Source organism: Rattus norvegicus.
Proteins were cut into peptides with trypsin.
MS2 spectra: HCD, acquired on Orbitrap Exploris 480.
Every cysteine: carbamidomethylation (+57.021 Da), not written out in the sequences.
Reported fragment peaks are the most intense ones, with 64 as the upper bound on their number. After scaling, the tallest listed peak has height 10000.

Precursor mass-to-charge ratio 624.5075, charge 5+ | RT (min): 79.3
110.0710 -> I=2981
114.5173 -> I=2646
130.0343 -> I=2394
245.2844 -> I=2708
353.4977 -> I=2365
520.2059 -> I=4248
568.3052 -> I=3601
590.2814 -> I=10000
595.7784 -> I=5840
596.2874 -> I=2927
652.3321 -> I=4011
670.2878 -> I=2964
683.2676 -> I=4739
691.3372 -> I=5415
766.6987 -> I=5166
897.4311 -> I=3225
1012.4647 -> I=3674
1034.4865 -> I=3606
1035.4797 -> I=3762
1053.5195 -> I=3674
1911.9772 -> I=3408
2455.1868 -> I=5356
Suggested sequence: KM[Oxidation]DEYVASLHLPTFDAHLTELTDEQAK (probable, 90%)
Chemical formula: C137H212N34O47S | Cleavages seen: 7 of 26 | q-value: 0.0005 | Protein: Adenosylhomocysteinase-like 2 (Ahcyl2, A0A8I6ABA9) | Residues: 606-632 | Taxon: Rattus norvegicus | Residues whose order the peaks leave open: K1-E4, V6-H10, P12-L18, T19-L21, D23-K27
Ions assigned:
y5: 590.2814
y6: 691.3372
y9: 1034.4865
b4: 520.2059
b5: 683.2676
b10++: 595.7784
b11++: 652.3321
b9-H2O: 1035.4797
immonium H: 110.0710